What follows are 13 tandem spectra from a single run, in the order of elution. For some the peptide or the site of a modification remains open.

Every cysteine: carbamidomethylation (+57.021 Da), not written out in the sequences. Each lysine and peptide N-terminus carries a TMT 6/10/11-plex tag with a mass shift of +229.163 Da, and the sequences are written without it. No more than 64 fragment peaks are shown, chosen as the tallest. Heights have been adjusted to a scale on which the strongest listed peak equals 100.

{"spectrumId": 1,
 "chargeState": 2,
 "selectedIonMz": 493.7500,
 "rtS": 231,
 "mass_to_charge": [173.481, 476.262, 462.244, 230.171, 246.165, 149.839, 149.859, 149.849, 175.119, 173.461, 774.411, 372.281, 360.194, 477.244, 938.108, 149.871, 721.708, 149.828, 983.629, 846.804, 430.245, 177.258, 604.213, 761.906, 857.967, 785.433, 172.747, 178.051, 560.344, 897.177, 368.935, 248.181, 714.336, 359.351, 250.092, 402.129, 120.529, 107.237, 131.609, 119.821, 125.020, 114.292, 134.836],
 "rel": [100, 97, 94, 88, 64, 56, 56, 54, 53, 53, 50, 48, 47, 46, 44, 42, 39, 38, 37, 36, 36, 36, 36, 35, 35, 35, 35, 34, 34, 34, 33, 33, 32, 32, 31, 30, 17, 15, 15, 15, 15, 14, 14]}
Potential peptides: unassigned

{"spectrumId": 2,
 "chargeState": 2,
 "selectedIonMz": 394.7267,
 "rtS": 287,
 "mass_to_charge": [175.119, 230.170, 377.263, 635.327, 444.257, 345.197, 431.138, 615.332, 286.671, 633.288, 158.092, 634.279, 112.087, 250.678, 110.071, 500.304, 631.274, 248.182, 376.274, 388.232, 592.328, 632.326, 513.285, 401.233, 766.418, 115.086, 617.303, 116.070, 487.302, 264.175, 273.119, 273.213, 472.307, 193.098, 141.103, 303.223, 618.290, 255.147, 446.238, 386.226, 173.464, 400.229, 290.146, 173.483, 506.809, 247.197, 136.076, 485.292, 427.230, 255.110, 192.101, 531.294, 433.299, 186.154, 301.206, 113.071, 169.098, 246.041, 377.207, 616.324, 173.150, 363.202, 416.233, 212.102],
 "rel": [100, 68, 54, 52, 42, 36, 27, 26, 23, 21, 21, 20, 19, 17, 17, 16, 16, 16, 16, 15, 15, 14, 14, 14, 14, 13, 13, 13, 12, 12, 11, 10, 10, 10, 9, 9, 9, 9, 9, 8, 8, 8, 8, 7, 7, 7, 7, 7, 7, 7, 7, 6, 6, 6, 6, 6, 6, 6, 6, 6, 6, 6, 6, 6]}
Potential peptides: unidentified

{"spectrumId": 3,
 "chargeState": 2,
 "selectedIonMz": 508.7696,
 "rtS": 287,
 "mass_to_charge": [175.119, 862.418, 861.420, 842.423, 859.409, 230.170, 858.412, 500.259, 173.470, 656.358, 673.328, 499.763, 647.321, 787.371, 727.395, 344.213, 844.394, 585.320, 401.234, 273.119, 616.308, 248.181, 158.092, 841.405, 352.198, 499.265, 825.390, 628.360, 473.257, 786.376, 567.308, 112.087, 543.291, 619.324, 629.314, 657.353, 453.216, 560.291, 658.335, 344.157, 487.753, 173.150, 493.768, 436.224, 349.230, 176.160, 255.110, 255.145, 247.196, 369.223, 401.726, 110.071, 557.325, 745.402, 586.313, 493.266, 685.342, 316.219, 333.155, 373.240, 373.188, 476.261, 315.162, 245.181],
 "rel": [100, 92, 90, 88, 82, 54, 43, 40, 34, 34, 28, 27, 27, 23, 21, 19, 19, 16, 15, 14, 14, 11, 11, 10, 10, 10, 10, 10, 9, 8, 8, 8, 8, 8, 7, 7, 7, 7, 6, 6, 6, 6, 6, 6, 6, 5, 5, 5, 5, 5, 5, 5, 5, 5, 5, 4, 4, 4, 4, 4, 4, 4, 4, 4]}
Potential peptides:
#1 NGPSAADR - 0.85
Calculated mass: 1015.5250 Da
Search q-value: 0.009
Assignments: {"y1": 175.12, "y6": 616.31, "y7": 673.33, "b1": 344.21, "b2": 401.23, "b4": 585.32, "b5": 656.36, "b6": 727.40, "b7": 842.42, "y1-NH3": 158.09, "y2-NH3": 273.12, "y3-NH3": 344.16, "b4-H2O": 567.31, "b7-NH3": 825.39, "a1": 316.22, "a2": 373.24, "a4": 557.33, "a5": 628.36, "precursor-H2O 2+": 499.76, "precursor-NH3 2+": 500.26, "imm(R-NH3)": 112.09, "cleaved tag": 230.17}

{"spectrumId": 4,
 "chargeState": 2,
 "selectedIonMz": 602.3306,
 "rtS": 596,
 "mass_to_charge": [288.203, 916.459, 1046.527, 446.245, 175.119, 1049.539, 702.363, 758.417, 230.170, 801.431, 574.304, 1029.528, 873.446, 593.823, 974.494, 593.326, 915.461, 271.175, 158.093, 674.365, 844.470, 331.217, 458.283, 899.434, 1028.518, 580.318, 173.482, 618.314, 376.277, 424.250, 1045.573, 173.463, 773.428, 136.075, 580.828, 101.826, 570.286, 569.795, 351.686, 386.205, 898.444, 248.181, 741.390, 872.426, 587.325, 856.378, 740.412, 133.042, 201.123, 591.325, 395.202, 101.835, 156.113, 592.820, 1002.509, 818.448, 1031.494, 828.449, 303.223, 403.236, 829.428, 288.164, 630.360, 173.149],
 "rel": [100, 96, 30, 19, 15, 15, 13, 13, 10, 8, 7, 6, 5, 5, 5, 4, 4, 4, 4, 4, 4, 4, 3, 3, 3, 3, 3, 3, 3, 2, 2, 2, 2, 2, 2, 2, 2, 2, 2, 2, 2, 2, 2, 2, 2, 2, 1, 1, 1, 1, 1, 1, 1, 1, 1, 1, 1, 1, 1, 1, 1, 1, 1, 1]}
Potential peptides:
#1 TDQQVDLR - 0.98
Calculated mass: 1202.6458 Da
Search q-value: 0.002
Assignments: {"y1": 175.12, "y2": 288.20, "y5": 630.36, "y6": 758.42, "y7": 873.45, "b1": 331.22, "b2": 446.25, "b3": 574.30, "b4": 702.36, "b5": 801.43, "b6": 916.46, "y1-NH3": 158.09, "y2-NH3": 271.18, "y3-NH3": 386.21, "y6-H2O": 740.41, "y6-NH3": 741.39, "b6-H2O": 898.44, "b6-NH3": 899.43, "a1": 303.22, "a4": 674.37, "precursor-H2O 2+": 593.33, "precursor-NH3 2+": 593.82, "cleaved tag": 230.17}

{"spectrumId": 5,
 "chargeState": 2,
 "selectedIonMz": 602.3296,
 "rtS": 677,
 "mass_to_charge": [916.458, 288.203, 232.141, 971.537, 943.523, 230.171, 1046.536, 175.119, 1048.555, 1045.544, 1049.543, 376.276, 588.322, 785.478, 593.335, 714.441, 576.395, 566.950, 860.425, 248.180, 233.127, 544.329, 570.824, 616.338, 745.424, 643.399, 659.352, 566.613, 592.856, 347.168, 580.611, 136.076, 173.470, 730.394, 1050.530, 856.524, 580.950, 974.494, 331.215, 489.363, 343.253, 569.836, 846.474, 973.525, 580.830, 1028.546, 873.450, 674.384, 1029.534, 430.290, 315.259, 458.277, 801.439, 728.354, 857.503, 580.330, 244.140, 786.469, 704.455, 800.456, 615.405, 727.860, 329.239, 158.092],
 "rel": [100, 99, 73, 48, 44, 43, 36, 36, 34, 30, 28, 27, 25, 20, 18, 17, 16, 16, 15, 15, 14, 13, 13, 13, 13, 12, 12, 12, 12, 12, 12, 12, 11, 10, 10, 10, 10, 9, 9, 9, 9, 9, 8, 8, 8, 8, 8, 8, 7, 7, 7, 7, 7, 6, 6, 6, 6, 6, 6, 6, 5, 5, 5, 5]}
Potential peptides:
#1 TAADAAADIR - 0.85
Calculated mass: 1202.6458 Da
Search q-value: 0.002
Assignments: {"y1": 175.12, "y2": 288.20, "y6": 616.34, "y9": 873.45, "b1": 331.22, "b4": 588.32, "b5": 659.35, "b6": 730.39, "b7": 801.44, "b8": 916.46, "b9": 1029.53, "y1-NH3": 158.09, "precursor-H2O 2+": 593.34, "cleaved tag": 230.17}

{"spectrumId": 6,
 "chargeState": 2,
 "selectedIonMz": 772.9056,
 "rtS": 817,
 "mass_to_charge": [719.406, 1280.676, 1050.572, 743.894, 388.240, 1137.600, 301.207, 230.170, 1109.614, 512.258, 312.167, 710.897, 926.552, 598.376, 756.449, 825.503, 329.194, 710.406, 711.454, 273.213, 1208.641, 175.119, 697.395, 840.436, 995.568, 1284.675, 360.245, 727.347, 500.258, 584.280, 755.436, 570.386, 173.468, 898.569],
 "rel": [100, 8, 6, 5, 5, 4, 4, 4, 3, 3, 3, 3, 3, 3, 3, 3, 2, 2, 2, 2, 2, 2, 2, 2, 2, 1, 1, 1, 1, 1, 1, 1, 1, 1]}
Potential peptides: not identified

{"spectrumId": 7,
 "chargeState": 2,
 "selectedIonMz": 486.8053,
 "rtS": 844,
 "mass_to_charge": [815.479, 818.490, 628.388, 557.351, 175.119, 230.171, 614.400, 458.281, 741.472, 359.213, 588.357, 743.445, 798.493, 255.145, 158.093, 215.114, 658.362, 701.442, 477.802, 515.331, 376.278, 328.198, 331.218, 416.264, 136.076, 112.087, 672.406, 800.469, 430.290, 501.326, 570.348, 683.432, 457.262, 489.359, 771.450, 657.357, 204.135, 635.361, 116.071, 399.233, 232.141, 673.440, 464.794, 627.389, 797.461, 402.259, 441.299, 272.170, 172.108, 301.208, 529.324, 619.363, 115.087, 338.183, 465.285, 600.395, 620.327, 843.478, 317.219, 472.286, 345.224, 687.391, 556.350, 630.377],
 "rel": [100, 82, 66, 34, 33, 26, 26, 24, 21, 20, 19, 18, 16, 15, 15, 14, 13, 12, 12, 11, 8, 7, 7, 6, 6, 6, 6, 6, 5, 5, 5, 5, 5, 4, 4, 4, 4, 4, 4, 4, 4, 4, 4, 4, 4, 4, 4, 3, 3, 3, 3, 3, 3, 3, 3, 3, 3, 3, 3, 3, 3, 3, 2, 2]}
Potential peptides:
#1 EVVALGR - 0.90
Calculated mass: 971.5967 Da
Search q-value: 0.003
Assignments: {"y1": 175.12, "y2": 232.14, "y3": 345.22, "y4": 416.26, "y5": 515.33, "y6": 614.40, "b1": 359.21, "b2": 458.28, "b3": 557.35, "b4": 628.39, "b5": 741.47, "b6": 798.49, "y1-NH3": 158.09, "y2-NH3": 215.11, "y3-NH3": 328.20, "y4-NH3": 399.23, "a1": 331.22, "a2": 430.29, "a4": 600.40, "precursor-H2O 2+": 477.80, "imm(R-NH3)": 112.09, "cleaved tag": 230.17}

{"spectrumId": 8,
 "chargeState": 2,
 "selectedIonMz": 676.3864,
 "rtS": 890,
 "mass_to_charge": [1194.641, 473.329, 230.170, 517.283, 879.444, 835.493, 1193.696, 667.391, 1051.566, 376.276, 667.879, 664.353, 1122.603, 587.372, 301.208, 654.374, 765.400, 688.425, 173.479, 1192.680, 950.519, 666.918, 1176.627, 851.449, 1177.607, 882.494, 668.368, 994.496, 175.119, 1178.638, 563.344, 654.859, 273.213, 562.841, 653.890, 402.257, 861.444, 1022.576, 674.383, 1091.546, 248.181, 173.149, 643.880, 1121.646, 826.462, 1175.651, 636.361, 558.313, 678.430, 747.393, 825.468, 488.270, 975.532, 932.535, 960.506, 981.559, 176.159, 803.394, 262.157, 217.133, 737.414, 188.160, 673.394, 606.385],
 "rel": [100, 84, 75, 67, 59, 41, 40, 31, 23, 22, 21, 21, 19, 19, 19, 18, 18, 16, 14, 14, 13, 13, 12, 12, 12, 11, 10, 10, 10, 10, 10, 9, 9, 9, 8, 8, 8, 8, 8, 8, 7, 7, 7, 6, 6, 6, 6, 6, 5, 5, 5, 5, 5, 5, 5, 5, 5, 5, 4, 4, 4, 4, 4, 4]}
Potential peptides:
#1 ATDFTNPK - 0.98
Calculated mass: 1350.7549 Da
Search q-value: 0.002
Assignments: {"y1": 376.28, "y2": 473.33, "y3": 587.37, "y4": 688.43, "y5": 835.49, "y6": 950.52, "y7": 1051.57, "b1": 301.21, "b2": 402.26, "b3": 517.28, "b4": 664.35, "b5": 765.40, "b6": 879.44, "b5-H2O": 747.39, "a1": 273.21, "a4": 636.36, "a6": 851.45, "precursor-NH3 2+": 667.88, "cleaved tag": 230.17}

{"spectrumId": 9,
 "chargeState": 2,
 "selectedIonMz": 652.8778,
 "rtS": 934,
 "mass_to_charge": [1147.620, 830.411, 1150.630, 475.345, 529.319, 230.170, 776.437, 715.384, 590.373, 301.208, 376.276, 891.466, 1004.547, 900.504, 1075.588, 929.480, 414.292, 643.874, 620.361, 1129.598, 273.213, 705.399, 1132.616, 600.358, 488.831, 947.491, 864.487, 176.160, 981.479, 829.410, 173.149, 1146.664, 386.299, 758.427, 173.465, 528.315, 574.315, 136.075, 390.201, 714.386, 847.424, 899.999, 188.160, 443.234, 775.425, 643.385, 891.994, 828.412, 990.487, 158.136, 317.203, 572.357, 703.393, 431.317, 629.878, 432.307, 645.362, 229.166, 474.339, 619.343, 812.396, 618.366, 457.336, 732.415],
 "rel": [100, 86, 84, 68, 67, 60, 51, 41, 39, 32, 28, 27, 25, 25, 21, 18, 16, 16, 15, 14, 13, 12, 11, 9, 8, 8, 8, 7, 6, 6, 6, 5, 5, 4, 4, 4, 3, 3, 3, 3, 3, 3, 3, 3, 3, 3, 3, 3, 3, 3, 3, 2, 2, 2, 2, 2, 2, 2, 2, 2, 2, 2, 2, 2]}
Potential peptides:
#1 ALDADDVK - 0.98
Calculated mass: 1303.7389 Da
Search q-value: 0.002
Assignments: {"y1": 376.28, "y2": 475.35, "y3": 590.37, "y4": 705.40, "y5": 776.44, "y6": 891.47, "y7": 1004.55, "b1": 301.21, "b2": 414.29, "b3": 529.32, "b4": 600.36, "b5": 715.38, "b6": 830.41, "b7": 929.48, "y2-H2O": 457.34, "y3-H2O": 572.36, "y5-H2O": 758.43, "b6-H2O": 812.40, "a1": 273.21, "a2": 386.30, "precursor-H2O 2+": 643.87, "cleaved tag": 230.17}

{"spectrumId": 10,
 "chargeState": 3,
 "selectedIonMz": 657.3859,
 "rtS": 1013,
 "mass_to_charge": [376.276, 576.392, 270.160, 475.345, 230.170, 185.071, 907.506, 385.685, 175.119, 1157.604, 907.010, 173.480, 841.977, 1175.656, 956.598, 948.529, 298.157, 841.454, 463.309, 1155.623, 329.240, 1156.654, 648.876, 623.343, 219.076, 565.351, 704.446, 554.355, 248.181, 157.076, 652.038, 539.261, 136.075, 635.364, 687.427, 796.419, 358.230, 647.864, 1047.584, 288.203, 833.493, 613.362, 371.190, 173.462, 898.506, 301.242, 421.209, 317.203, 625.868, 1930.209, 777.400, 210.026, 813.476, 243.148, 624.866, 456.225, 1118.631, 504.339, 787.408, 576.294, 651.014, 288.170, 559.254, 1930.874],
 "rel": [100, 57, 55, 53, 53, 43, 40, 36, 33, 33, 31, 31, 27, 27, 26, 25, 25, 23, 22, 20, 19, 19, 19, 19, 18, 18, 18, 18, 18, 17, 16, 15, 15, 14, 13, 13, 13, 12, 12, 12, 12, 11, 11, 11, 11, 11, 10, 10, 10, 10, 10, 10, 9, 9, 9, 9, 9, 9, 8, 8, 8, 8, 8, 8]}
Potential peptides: unknown

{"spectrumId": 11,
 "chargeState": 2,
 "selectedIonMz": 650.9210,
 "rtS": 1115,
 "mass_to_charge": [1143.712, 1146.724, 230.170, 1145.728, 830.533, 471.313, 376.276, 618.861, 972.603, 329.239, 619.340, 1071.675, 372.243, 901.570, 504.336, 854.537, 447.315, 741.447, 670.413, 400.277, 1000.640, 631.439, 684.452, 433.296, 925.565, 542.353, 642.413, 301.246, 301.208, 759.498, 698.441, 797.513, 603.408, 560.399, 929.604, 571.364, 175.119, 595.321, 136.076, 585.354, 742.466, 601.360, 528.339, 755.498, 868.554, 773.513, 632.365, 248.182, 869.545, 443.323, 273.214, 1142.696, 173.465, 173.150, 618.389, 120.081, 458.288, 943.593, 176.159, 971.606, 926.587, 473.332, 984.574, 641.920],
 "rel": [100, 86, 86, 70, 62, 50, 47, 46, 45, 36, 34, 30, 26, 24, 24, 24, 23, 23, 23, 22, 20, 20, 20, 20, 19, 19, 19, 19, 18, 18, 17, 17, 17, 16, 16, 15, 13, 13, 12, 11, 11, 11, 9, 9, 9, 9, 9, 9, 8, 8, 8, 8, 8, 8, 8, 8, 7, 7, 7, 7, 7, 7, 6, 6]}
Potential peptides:
#1 AAVGGIVAGK - 0.98
Calculated mass: 1299.8280 Da
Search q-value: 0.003
Assignments: {"y1": 376.28, "y2": 433.30, "y3": 504.34, "y4": 603.41, "y6": 773.51, "y7": 830.53, "y8": 929.60, "y9": 1000.64, "b1": 301.21, "b2": 372.24, "b3": 471.31, "b4": 528.34, "b5": 585.35, "b6": 698.44, "b7": 797.51, "b8": 868.55, "b9": 925.57, "a1": 273.21, "a3": 443.32, "precursor-H2O 2+": 641.92, "precursor-NH3 2+": 642.41, "cleaved tag": 230.17}
Likely also present: VAAAQALAK, 2+, precursor 650.92. Ions: b2 400.28, y2 447.32, b4 542.35, y3 560.40, y4 631.44, b5 670.41, b6 741.45, y5 759.50, b7 854.54, y7 901.57, y8 972.60

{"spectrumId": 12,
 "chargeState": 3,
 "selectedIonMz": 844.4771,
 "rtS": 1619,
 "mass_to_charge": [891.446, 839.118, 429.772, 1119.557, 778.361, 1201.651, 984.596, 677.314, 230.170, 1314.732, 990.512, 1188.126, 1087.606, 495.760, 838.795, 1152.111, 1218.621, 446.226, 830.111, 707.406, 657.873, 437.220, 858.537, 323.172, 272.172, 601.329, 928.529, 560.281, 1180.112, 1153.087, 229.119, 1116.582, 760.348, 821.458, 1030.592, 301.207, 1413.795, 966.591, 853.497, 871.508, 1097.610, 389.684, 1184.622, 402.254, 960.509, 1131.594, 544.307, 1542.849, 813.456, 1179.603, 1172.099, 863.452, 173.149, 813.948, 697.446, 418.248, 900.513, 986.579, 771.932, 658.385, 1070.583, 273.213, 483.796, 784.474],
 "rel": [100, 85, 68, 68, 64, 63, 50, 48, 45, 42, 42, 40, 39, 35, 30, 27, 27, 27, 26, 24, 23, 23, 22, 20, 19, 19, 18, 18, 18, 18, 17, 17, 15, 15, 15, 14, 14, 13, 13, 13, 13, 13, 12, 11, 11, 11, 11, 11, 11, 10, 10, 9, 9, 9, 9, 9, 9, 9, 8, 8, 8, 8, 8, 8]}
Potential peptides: no reliable match

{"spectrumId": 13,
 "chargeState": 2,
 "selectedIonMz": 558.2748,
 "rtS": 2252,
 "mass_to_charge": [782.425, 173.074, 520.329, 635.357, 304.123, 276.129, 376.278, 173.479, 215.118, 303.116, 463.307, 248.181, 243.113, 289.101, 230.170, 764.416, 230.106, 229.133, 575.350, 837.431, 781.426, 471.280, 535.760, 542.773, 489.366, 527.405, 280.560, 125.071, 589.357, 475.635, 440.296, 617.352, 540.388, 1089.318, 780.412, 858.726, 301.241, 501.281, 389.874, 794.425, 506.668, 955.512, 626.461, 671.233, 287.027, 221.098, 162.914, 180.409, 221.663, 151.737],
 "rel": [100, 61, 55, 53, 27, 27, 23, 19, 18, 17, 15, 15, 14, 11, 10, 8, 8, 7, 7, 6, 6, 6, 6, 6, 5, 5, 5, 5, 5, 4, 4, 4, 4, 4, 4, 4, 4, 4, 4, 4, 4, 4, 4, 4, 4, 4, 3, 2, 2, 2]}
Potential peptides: no confident match

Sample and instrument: The specimen is from Chlamydomonas reinhardtii. The sample: material: extracellular vesicles from culture medium. Digested with trypsin. Data were collected with HCD fragmentation on Orbitrap Fusion.